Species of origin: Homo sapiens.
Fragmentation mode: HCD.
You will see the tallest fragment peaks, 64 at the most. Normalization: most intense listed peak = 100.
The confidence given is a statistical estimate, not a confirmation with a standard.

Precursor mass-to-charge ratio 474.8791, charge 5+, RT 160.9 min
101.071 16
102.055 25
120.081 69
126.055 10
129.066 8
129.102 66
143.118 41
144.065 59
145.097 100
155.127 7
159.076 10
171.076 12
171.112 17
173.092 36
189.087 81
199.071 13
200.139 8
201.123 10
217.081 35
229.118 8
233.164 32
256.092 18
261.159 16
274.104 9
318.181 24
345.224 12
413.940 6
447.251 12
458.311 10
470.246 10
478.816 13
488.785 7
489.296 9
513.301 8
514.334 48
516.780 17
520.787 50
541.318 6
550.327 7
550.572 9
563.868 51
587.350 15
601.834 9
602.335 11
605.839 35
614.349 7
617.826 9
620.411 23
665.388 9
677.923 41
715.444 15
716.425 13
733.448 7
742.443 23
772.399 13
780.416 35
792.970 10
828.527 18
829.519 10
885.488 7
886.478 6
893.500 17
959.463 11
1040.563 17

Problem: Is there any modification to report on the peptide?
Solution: Negative.

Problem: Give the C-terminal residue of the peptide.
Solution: Leucine or isoleucine (L/I).

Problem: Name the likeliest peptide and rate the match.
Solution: TAGVKVETTEDLVAKLKEIGRI, probability 99%

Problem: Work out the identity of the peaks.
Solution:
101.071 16 unassigned
102.055 25 imm(E)
120.081 69 unassigned
126.055 10 unassigned
129.066 8 unassigned
129.102 66 unassigned
143.118 41 unassigned
144.065 59 unassigned
145.097 100 a2
155.127 7 unassigned
159.076 10 unassigned
171.076 12 unassigned
171.112 17 unassigned
173.092 36 b2
189.087 81 unassigned
199.071 13 unassigned
200.139 8 unassigned
201.123 10 unassigned
217.081 35 unassigned
229.118 8 unassigned
233.164 32 unassigned
256.092 18 unassigned
261.159 16 unassigned
274.104 9 unassigned
318.181 24 unassigned
345.224 12 y3
413.940 6 y11 3+
447.251 12 unassigned
458.311 10 y4
470.246 10 unassigned
478.816 13 y8 2+
488.785 7 unassigned
489.296 9 unassigned
513.301 8 unassigned
514.334 48 y9 2+
516.780 17 unassigned
520.787 50 unassigned
541.318 6 unassigned
550.327 7 unassigned
550.572 9 unassigned
563.868 51 y10 2+
587.350 15 y5
601.834 9 unassigned
602.335 11 unassigned
605.839 35 unassigned
614.349 7 unassigned
617.826 9 unassigned
620.411 23 y11 2+
665.388 9 unassigned
677.923 41 y12 2+
715.444 15 y6
716.425 13 unassigned
733.448 7 unassigned
742.443 23 y13 2+
772.399 13 unassigned
780.416 35 unassigned
792.970 10 y14 2+
828.527 18 y7
829.519 10 unassigned
885.488 7 unassigned
886.478 6 unassigned
893.500 17 unassigned
959.463 11 unassigned
1040.563 17 unassigned

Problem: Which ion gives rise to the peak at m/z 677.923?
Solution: That's y12 2+ at m/z 677.923, in other words the last 12 residues (DLVAKLKEIGRI), charge 2+.

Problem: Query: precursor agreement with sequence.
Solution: The calculated value is m/z 474.8779, and the resulting error is +2.6 ppm.